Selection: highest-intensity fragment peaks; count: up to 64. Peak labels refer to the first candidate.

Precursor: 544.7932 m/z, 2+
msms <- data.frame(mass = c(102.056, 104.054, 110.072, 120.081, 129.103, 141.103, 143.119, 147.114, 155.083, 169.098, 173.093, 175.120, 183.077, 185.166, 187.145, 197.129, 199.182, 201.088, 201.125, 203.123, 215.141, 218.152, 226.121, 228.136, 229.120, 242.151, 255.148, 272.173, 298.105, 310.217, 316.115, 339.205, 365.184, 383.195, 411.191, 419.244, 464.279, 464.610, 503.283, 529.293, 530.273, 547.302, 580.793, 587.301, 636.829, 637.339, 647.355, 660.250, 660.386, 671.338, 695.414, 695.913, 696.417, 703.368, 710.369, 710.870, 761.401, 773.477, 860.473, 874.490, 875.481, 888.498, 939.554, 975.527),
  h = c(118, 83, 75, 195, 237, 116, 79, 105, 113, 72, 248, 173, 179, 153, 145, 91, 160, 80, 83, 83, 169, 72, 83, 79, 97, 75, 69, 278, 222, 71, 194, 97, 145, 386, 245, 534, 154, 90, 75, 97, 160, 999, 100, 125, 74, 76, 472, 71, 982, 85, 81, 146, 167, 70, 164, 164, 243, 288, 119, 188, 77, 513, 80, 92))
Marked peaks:
- y1 +R, 175.120
- y2 +P, 272.173
- y3 +F, 419.244
- y4 +Q, 547.302
- y5 +L, 660.386
- y6 +L, 773.477
- y7 +D, 888.498
- b2 +EA, 201.088
- b3 +D, 316.115
- y2-17, 255.148
- y4-18, 529.293
- y4-17, 530.273
- b2-18, 183.077
- b3-18, 298.105
- b4-18, 411.191
- a1, 102.056
- a2, 173.093
- int DL-28, 201.125
- int DL, 229.120
- int LQ, 242.151
- immonium F, 120.081
Top candidate: EADLLQFPR
Assignment confidence: almost certain, 99%
Other possibilities: none
Mods: none
Calculated mass: 1087.5662 Da
Mass error: +5.2 ppm
Intensity explained: 51%
Bond coverage: 7 of 8
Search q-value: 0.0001

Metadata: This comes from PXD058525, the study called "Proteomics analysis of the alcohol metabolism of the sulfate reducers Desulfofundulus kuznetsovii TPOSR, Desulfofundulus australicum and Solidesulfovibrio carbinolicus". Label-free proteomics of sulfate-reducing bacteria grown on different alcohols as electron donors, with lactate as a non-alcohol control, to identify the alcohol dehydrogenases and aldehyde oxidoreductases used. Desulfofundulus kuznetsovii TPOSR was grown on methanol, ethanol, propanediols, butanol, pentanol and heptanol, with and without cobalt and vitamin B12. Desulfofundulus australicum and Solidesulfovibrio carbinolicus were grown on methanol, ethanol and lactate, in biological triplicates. Recorded for this sample: material: cells; genotype: wild type; treatment: electron donor: methanol; dose: 20 mM; medium: sulfate basal medium with cobalt and vitamin B12; time: mid-exponential phase. The protease used was trypsin. Instrument = Orbitrap Exploris 480; fragmentation = HCD.